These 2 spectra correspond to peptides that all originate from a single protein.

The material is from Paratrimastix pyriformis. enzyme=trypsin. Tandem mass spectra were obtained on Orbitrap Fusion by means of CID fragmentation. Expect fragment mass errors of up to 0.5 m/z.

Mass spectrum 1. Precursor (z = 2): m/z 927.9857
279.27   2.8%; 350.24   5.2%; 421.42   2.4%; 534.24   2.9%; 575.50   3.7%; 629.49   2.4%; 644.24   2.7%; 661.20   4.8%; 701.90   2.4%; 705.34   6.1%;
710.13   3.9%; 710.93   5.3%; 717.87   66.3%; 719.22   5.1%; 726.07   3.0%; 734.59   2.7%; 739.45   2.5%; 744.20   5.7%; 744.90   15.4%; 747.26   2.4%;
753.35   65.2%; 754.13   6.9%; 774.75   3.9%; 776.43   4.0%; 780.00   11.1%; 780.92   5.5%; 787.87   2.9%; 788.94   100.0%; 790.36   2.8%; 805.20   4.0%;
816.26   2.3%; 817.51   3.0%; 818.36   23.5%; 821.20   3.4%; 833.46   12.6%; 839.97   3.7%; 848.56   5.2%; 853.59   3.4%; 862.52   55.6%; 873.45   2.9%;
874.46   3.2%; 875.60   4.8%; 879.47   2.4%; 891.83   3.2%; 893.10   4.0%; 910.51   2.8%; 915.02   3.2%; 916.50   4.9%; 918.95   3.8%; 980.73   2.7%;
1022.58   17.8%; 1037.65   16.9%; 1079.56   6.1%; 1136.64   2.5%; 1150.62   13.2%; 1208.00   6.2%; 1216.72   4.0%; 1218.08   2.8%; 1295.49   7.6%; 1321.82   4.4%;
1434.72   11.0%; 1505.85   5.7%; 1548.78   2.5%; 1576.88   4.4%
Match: [TMT6plex]-TVC[Carbamidomethyl]EVGFGAGNLAAFL
Reliability: very high, 99%
Fragment ions: {"y2": 279.27, "y3": 350.24, "y4": 421.42, "y5": 534.24, "y7": 705.34, "b4": 719.22, "y8": 776.43, "a5": 790.36, "b5": 818.36, "y9": 833.46, "b6": 875.60, "y10": 980.73, "b7": 1022.58, "y11": 1037.65, "b8": 1079.56, "y12": 1136.64, "b9": 1150.62, "b11": 1321.82, "b12": 1434.72, "b13": 1505.85, "b14": 1576.88}

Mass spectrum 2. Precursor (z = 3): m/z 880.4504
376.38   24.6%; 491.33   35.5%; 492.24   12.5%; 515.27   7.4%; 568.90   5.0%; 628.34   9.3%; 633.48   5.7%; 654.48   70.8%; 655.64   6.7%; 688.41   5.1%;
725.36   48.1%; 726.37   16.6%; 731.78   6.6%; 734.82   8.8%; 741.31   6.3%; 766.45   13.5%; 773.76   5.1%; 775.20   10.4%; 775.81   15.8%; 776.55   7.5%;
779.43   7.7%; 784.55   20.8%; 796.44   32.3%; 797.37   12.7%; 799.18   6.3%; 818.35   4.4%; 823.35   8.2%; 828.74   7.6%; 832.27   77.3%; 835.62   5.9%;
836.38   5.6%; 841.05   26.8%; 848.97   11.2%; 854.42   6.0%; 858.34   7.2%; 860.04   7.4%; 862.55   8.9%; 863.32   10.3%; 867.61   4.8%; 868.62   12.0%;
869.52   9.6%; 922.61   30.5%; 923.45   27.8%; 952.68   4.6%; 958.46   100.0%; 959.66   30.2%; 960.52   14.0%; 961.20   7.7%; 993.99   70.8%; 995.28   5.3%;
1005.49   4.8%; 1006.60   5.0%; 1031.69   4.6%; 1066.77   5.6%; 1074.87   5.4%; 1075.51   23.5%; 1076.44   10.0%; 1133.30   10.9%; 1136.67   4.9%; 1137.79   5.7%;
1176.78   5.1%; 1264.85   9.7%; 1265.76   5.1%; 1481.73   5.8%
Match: [TMT6plex]-SVVLFDDMQTDSLYAAYDK[TMT6plex]
Reliability: very high, 99%
Fragment ions: {"y1": 376.38, "y2": 491.33, "y2 M+1": 492.24, "b3": 515.27, "b4": 628.34, "y3": 654.48, "y3 M+1": 655.64, "y10 2+": 688.41, "y4": 725.36, "y4 M+1": 726.37, "y5-NH3": 779.43, "b12 2+": 784.55, "y5": 796.44, "y5 M+1": 797.37, "b13-H2O 2+": 832.27, "b13 2+": 841.05, "a6": 862.55, "b14 2+": 922.61, "b15 2+": 958.46, "b7": 1005.49, "y15 2+": 1006.60, "b17 2+": 1075.51, "b8": 1136.67, "b9": 1264.85, "b9 M+1": 1265.76}

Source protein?
Class I SAM-dependent methyltransferase (PAPYR_8574, A0ABQ8UD19).

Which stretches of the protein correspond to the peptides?
TVCEVGFGAGNLAAFL (145-160), SVVLFDDMQTDSLYAAYDK (241-259).

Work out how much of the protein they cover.
35 of 295 amino acid residues (12%).